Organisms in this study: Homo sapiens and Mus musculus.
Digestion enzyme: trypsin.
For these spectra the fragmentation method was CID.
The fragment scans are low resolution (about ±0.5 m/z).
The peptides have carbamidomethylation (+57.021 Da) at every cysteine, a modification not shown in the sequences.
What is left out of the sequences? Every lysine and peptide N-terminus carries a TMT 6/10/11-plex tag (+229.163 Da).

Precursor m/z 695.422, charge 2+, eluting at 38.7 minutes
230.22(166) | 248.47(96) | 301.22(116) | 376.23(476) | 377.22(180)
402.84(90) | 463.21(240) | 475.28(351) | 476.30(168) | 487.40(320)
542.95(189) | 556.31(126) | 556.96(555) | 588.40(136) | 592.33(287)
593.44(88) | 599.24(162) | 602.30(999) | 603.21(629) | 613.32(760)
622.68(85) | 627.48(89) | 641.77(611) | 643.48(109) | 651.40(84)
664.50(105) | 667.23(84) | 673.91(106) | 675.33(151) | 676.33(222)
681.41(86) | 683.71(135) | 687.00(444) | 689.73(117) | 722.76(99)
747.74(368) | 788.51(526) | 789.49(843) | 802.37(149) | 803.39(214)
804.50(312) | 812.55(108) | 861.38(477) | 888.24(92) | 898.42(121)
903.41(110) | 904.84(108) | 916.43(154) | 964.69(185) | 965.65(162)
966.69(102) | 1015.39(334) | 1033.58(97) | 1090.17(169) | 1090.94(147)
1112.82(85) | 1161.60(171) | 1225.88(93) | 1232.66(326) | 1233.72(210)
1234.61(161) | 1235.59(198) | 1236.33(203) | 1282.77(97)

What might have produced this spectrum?
AGEDLSIVK
Assignment confidence: very strong, 99%

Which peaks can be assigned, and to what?
b4+ at 602.30, y5+ at 788.51, y1+ at 376.23, y2+ at 475.28, b3+ at 487.40, y4+ at 675.33, b6+ at 802.37, y3+ at 588.40, b1+ at 301.22, y6+ at 903.41

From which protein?
Zinc finger ZZ-type and EF-hand domain-containing protein 1 (Zzef1, Q5SSH7, Mus musculus), residues 2017 to 2025.

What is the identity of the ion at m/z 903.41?
Assignment for m/z 903.41: y6+, i.e. the last 6 residues (DLSIVK), charge 1+.

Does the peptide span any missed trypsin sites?
Missed sites: 0.

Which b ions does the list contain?
b1, b3, b4 and b6.